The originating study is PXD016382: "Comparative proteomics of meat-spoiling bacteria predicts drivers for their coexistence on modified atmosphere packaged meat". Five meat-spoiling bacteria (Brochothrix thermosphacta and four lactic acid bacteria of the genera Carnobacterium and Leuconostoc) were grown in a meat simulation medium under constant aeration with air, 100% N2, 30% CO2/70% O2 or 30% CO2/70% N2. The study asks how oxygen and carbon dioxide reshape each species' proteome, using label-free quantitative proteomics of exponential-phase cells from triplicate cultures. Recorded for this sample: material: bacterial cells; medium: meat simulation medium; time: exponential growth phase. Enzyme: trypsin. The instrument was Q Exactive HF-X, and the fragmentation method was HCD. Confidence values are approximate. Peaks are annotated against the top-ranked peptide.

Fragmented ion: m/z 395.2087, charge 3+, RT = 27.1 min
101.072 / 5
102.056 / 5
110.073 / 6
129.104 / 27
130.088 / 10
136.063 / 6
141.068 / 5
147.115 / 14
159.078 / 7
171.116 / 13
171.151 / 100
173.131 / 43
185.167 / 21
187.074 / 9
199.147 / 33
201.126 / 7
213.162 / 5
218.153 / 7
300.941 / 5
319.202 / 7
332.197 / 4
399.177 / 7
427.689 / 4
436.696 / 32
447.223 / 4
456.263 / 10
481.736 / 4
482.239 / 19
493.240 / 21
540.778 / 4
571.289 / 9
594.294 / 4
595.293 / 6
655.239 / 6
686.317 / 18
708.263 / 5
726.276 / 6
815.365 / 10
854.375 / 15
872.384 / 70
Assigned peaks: immonium E (102.056), immonium H (110.073), y1-H2O (129.104), y1-NH3 (130.088), y1 (147.115), int. GE-CO (159.078), int. IG (171.116), a2 (171.151), int. VI-CO (185.167), int. GE (187.074), b2 (199.147), y2-NH3 (201.126), int. VI (213.162), y2 (218.153), y3 (319.202), y7-H2O(2+) (399.177), y8-H2O(2+) (427.689), y8(2+) (436.696), y4 (456.263), y9(2+) (493.240), y5 (571.289), y6 (686.317), y7 (815.365), y8-H2O (854.375), y8 (872.384)
Putative IDs:
  VVIGEDDHTAK (99%)
Elemental formula: C50H82N14O19
Monoisotopic mass: 1182.5881 Da
Precursor mass error: +13.7 ppm
Matched intensity: 79%
Bond coverage: 9 of 10
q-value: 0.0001
Neutral mass: 1182.604 Da